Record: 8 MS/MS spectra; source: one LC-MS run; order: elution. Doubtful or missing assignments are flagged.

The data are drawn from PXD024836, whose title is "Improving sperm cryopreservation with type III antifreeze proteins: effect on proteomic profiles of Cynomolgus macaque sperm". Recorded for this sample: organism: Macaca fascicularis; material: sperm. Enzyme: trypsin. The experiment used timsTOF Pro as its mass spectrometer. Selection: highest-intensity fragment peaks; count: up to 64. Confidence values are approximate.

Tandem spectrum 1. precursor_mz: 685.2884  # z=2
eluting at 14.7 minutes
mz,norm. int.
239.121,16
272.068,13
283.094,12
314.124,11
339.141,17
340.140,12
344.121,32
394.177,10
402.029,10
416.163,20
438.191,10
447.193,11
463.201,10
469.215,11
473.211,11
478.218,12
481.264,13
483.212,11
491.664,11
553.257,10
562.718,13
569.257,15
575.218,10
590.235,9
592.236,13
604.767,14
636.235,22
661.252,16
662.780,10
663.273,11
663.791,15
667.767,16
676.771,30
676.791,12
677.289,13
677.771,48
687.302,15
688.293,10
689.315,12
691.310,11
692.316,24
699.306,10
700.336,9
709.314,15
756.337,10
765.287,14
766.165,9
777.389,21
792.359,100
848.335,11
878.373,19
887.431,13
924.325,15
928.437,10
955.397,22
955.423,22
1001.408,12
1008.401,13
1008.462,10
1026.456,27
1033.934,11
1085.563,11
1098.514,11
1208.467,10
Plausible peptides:
1) (pyro)-ETMAYTVEC(cam)QR | 0.70
Fragment annotation:
| m/z | ion |
|---|---|
| 463.201 | y3 |
| 592.236 | y4 |
| 691.310 | y5 |
| 792.359 | y6 |
| 955.423 | y7 |
| 478.218 | y7(2+) |
| 1026.456 | y8 |
| 344.121 | b3 |
| 575.218 | y4-17 |
| 469.215 | y7-18(2+) |
| 1008.462 | y8-18 |
| 661.252 | b6-18 |
| 676.771 | precursor-17(2+) |

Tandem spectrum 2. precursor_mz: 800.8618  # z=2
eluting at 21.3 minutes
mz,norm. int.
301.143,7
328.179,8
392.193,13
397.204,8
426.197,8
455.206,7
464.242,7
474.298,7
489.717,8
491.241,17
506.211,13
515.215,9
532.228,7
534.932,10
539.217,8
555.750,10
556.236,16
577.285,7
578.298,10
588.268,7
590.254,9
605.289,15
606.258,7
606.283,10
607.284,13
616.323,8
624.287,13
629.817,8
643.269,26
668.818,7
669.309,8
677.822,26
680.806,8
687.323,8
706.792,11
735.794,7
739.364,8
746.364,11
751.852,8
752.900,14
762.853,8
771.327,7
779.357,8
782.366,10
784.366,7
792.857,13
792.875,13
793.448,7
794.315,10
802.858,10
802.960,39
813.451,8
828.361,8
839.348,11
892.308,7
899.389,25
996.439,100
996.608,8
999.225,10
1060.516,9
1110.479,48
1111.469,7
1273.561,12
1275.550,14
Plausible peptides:
1) VDLYNPAGQQDQD(-h2o)R | 0.45
2) VDLYNPAGQQD(-h2o)QDR | 0.45
Localization is not certain.
Fragment annotation for the first candidate:
| m/z | ion |
|---|---|
| 515.215 | y4 |
| 643.269 | y5 |
| 771.327 | y6 |
| 828.361 | y7 |
| 899.389 | y8 |
| 996.439 | y9 |
| 1110.479 | y10 |
| 555.750 | y10(2+) |
| 1273.561 | y11 |
| 328.179 | b3 |
| 491.241 | b4 |
| 605.289 | b5 |
| 489.717 | y9-18(2+) |
| 588.268 | b5-17 |

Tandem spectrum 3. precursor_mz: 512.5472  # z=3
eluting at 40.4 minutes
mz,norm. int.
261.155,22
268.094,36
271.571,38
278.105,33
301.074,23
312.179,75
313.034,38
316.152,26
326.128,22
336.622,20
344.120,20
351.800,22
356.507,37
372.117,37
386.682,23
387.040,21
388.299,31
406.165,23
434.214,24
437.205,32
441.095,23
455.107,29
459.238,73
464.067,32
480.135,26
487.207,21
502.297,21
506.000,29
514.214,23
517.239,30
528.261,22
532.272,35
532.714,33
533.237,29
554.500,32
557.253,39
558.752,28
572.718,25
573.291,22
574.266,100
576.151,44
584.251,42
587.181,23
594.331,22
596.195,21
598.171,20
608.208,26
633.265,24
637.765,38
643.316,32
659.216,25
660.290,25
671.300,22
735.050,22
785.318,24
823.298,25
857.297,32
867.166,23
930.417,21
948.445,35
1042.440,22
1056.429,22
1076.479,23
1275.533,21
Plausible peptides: unidentified

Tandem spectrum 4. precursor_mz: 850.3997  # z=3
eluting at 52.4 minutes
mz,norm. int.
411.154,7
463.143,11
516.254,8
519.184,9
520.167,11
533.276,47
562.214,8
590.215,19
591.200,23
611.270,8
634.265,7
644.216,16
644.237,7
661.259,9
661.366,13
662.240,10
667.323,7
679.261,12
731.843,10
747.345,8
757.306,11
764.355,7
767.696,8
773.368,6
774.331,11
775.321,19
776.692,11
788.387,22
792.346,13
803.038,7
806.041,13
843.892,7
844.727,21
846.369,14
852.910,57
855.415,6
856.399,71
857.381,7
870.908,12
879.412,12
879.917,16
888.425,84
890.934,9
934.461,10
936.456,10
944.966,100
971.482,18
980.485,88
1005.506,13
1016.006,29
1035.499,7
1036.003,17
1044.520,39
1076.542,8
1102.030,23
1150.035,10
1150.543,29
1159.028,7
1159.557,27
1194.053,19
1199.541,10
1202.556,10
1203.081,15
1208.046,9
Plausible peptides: none found

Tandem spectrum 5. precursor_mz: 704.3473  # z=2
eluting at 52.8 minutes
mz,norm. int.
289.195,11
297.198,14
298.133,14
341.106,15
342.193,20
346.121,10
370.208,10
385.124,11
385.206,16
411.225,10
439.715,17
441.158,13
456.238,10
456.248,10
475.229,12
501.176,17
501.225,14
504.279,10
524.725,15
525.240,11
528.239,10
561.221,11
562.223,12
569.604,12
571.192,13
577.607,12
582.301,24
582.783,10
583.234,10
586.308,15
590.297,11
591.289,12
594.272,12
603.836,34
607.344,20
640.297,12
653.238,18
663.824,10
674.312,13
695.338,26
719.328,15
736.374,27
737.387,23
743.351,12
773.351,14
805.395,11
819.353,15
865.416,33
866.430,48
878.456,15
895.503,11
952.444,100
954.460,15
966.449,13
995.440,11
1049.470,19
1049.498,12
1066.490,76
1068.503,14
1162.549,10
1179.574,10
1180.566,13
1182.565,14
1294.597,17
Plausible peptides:
1) IN(deam)LNSEEEALFK | 0.98
Fragment annotation:
| m/z | ion |
|---|---|
| 607.344 | y5 |
| 736.374 | y6 |
| 865.416 | y7 |
| 952.444 | y8 |
| 1066.490 | y9 |
| 1179.574 | y10 |
| 590.297 | y10(2+) |
| 1294.597 | y11 |
| 342.193 | b3 |
| 456.248 | b4 |
| 1049.470 | y9-17 |
| 525.240 | y9-17(2+) |
| 1162.549 | y10-17 |
| 695.338 | precursor-18(2+) |
| 346.121 | int SEE |

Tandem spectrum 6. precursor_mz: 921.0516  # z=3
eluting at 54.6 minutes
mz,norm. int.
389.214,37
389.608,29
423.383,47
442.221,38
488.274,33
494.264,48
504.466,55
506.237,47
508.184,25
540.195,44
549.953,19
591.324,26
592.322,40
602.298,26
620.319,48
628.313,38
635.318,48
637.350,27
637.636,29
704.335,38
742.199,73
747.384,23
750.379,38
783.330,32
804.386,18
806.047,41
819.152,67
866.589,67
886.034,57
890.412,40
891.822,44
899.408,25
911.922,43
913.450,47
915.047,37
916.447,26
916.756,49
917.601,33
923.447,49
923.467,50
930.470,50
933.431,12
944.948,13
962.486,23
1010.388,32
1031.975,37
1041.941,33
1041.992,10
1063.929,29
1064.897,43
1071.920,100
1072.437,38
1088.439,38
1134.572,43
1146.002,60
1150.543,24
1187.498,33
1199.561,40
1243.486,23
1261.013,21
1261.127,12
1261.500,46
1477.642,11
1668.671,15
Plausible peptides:
1) LQFMVQGC(cam)ENMC(cam)PSM(ox)N(deam)LFSHGTR | 0.20
2) LQFMVQGC(cam)EN(deam)M(ox)C(cam)PSMNLFSHGTR | 0.20
3) LQFMVQGC(cam)ENM(ox)C(cam)PSMN(deam)LFSHGTR | 0.15
Localization is not certain.
Fragment annotation for the first candidate:
| m/z | ion |
|---|---|
| 704.335 | y6 |
| 1668.671 | y14 |
| 1071.920 | y18(2+) |
| 389.214 | b3 |
| 747.384 | b6 |
| 804.386 | b7 |
| 1243.486 | b21(2+) |
| 1199.561 | y11-64 |
| 602.298 | b5-17 |
| 915.047 | precursor-18(3+) |

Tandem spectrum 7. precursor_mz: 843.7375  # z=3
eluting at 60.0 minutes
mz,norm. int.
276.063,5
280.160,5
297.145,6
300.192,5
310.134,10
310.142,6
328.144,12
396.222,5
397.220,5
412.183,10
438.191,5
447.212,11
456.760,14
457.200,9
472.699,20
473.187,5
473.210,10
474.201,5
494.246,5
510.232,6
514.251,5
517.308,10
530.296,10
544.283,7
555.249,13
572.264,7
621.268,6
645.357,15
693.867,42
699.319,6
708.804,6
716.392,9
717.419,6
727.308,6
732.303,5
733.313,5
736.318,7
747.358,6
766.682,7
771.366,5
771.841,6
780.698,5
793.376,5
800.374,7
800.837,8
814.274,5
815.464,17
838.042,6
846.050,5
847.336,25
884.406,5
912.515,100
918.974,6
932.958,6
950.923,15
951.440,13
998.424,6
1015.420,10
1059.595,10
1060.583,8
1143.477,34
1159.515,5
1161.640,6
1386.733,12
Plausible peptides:
1) QMVNVC(cam)DPAQPETFPVAQALASR | 0.99
Fragment annotation:
| m/z | ion |
|---|---|
| 517.308 | y5 |
| 645.357 | y6 |
| 716.392 | y7 |
| 815.464 | y8 |
| 912.515 | y9 |
| 456.760 | y9(2+) |
| 1059.595 | y10 |
| 530.296 | y10(2+) |
| 1386.733 | y13 |
| 693.867 | y13(2+) |
| 473.210 | b4 |
| 732.303 | b6 |
| 847.336 | b7 |
| 1015.420 | b9 |
| 1143.477 | b10 |
| 555.249 | b5-17 |
| 276.063 | int C(cam)D |
| 310.134 | int PET-18 |
| 328.144 | int PET |
| 396.222 | int PVAQ |
| 572.264 | int PETFP |

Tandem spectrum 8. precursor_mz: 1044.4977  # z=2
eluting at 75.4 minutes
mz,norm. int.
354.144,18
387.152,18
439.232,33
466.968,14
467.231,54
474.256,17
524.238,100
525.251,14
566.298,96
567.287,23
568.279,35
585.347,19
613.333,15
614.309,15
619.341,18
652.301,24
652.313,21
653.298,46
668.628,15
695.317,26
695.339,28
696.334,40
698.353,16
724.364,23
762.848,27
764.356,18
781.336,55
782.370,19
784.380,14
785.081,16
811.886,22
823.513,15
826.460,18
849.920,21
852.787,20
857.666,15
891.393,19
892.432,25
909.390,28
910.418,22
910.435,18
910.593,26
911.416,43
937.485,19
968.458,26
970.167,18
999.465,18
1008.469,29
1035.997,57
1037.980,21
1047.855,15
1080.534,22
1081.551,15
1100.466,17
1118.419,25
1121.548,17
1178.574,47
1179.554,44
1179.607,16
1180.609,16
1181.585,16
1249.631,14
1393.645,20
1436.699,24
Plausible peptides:
1) C(pyrocam)PLLVESQGLVQEQYEGR | 0.70
Fragment annotation:
| m/z | ion |
|---|---|
| 524.238 | y4 |
| 652.301 | y5 |
| 781.336 | y6 |
| 909.390 | y7 |
| 1008.469 | y8 |
| 1121.548 | y9 |
| 1178.574 | y10 |
| 1393.645 | y12 |
| 354.144 | b3 |
| 467.231 | b4 |
| 566.298 | b5 |
| 695.339 | b6 |
| 782.370 | b7 |
| 910.435 | b8 |
| 1080.534 | b10 |
| 1179.607 | b11 |
| 1436.699 | b13 |
| 891.393 | y7-18 |
| 764.356 | b7-18 |
| 892.432 | b8-18 |
| 439.232 | a4 |
| 1035.997 | precursor-17(2+) |
| 1180.609 | b11 iso1 |